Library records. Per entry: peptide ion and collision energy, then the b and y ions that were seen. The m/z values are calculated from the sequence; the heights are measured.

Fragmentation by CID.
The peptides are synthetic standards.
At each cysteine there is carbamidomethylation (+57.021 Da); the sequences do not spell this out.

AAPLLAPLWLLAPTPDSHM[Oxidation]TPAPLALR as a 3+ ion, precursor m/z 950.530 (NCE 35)
466.302/56 "b5+",
537.340/111 "b6+",
711.364/19 "y13++",
810.414/278 "y15++",
845.933/222 "y16++",
933.020/56 "b18++",
933.556/56 "b9+",
1046.640/37 "b10+",
1052.056/56 "y19++",
1157.125/1000 "y21++",
1159.724/74 "b11+",
1192.643/537 "y22++",
1230.761/74 "b12+",
1249.185/204 "y23++",
1305.727/37 "y24++",
1354.254/37 "y25++"

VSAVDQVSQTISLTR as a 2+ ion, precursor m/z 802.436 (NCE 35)
258.145/47 "b3+",
276.167/140 "y2+",
357.213/70 "b4+",
389.251/140 "y3+",
409.740/23 "y7++",
472.240/140 "b5+",
476.283/698 "y4+",
502.790/47 "y9++",
566.820/70 "y10++",
589.367/209 "y5+",
600.299/372 "b6+",
624.333/140 "y11++",
673.867/279 "y12++",
690.414/395 "y6+",
699.367/372 "b7+",
709.386/326 "y13++",
752.902/209 "y14++",
786.399/395 "b8+",
818.473/186 "y7+",
905.505/1000 "y8+",
914.458/186 "b9+",
1004.573/372 "y9+",
1015.505/163 "b10+",
1128.589/209 "b11+",
1132.632/279 "y10+",
1215.622/116 "b12+",
1247.659/349 "y11+",
1328.706/116 "b13+",
1346.727/23 "y12+",
1429.753/70 "b14+"

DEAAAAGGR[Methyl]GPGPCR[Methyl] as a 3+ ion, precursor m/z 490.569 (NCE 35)
245.077/360 "b2+",
300.650/50 "y5++",
316.114/290 "b3+",
329.160/50 "y6++",
387.151/320 "b4+",
407.196/150 "b9++",
414.219/50 "y7++",
435.707/60 "b10++",
442.730/250 "y8++",
446.218/30 "y3+",
458.188/310 "b5+",
471.240/1000 "y9++",
484.233/620 "b11++",
503.239/20 "y4+",
506.759/750 "y10++",
512.744/30 "b12++",
529.225/370 "b6+",
542.277/920 "y11++",
577.796/810 "y12++",
586.247/80 "b7+",
600.292/40 "y5+",
613.315/860 "y13++",
657.314/110 "y6+",
677.836/20 "y14++",
813.385/10 "b9+",
870.406/20 "b10+"

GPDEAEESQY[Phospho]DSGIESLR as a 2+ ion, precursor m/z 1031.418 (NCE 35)
375.235/150 "y3+",
399.151/40 "b4+",
470.188/30 "b5+",
504.278/330 "y4+",
599.231/140 "b6+",
617.362/100 "y5+",
667.785/10 "y11++",
674.383/260 "y6+",
728.273/240 "b7+",
732.306/30 "y12++",
761.415/510 "y7+",
796.827/70 "y13++",
815.305/100 "b8+",
832.346/60 "y14++",
876.442/360 "y8+",
896.867/60 "y15++",
943.364/130 "b9+",
954.381/80 "y16++",
1002.907/280 "y17++",
1119.472/450 "y9+",
1186.394/120 "b10+",
1247.530/60 "y10+",
1301.421/200 "b11+",
1334.562/1000 "y11+",
1388.453/80 "b12+",
1445.474/360 "b13+",
1463.605/230 "y12+",
1558.558/150 "b14+",
1592.648/120 "y13+",
1663.685/150 "y14+",
1687.601/120 "b15+",
1774.633/20 "b16+",
1792.727/20 "y15+",
1887.717/70 "b17+",
1907.754/30 "y16+"

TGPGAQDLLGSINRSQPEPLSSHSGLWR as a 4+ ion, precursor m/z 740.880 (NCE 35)
570.301/556 "y10++",
618.336/222 "y5+",
683.349/444 "y12++",
684.352/444 "y18+++",
703.359/1000 "y19+++",
778.749/444 "y21+++",
798.410/222 "b16++",
810.738/111 "b24+++",
817.091/778 "y22+++",
853.441/222 "b9+",
859.777/1000 "y23+++",
883.456/556 "y24+++",
902.463/556 "y25+++",
911.458/222 "b18++",
929.459/222 "y8+",
934.814/556 "y26+++",
1054.535/222 "y19++",
1139.596/111 "y10+"

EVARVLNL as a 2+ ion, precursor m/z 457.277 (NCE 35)
132.102/82 "y1+",
229.118/259 "b2+",
246.145/1000 "y2+",
300.155/12 "b3+",
307.703/24 "y5++",
334.708/24 "b6++",
343.221/47 "y6++",
359.229/188 "y3+",
391.730/459 "b7++",
392.756/35 "y7++",
555.325/59 "b5+",
614.398/71 "y5+",
668.409/306 "b6+",
685.436/188 "y6+",
782.452/165 "b7+",
784.504/24 "y7+"

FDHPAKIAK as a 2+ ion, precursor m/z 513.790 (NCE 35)
218.150/30 "y2+",
263.103/20 "b2+",
314.213/20 "y6++",
331.234/30 "y3+",
382.742/1000 "y7++",
400.162/300 "b3+",
405.219/20 "b7++",
440.737/90 "b8++",
459.329/20 "y4+",
497.214/10 "b4+",
530.366/30 "y5+",
568.251/10 "b5+",
627.419/590 "y6+",
696.346/30 "b6+",
764.478/40 "y7+",
809.430/30 "b7+",
879.505/10 "y8+",
880.468/110 "b8+"

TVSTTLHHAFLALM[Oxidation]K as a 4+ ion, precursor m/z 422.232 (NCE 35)
201.123/70 "b2+",
296.180/20 "y5++",
365.858/30 "b10+++",
403.552/20 "b11+++",
407.232/40 "y3+",
474.749/40 "b9++",
478.269/70 "y4+",
490.251/40 "b5+",
495.934/1000 "y13+++",
528.957/40 "y14+++",
542.292/30 "y9++",
548.283/90 "b10++",
591.353/30 "y5+",
604.825/40 "b11++",
640.343/10 "b12++",
649.358/30 "y11++"